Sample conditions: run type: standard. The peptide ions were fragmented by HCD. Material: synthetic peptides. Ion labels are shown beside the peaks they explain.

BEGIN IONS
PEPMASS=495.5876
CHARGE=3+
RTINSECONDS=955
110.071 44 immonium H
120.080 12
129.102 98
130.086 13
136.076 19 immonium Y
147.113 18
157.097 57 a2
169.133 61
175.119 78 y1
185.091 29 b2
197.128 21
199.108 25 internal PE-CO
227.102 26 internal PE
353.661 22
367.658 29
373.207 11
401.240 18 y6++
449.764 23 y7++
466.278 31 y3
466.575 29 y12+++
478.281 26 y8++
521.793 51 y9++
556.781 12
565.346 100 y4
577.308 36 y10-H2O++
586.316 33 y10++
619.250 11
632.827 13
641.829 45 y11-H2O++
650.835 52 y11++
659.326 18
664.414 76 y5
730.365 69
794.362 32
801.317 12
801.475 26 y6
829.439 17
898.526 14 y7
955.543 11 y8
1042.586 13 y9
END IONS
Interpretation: SPEESGPHVVYKR (confidence 99%)
Elemental formula: C65H101N19O21
Calculated mass: 1483.7419 Da
Intensity explained: 65%